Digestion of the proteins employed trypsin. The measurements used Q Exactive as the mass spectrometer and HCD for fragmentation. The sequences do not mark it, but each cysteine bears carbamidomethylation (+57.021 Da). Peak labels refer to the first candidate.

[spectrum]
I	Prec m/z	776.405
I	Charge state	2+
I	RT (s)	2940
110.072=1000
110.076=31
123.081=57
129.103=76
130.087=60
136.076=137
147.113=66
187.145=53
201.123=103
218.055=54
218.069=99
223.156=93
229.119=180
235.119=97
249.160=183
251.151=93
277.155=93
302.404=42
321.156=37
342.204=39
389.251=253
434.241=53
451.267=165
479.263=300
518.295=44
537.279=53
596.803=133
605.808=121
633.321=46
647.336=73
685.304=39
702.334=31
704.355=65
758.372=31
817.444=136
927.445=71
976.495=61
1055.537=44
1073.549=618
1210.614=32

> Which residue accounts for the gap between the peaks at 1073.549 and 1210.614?
The gap comes to 137.065. The residue that fits is histidine (H), residue mass 137.059.

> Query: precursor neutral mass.
1550.795 Da. Working: subtract the proton mass 1.00728 from the m/z, then multiply by 2.

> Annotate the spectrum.
| m/z | ion |
|---|---|
| 110.072 | imm H |
| 1073.549 | y8 |
| 479.263 | b4 |
| 389.251 | y2 |
| 229.119 | b2 |
| 451.267 | a4 |
| 596.803 | y9-H2O++ |
| 605.808 | y9++ |
| 201.123 | a2 |
| 235.119 | int HP |
| 251.151 | int LH |
| 223.156 | int LH-CO |
| 129.103 | y1-H2O |
| 647.336 | y4 |
| 147.113 | y1 |
| 976.495 | y7 |
| 130.087 | y1-NH3 |
| 537.279 | y8++ |
| 1055.537 | y8-H2O |
| 518.295 | y3 |
| 685.304 | int PSLEEE |
| 342.204 | b3 |
| 1210.614 | y9 |
| 758.372 | y5-H2O |

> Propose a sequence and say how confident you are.
DLLHPSLEEEK(gg)K
Probability: 99%

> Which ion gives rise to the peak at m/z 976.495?
The annotation at m/z 976.495 is y7, which stands for the last 7 residues (SLEEEKK), charge 1+.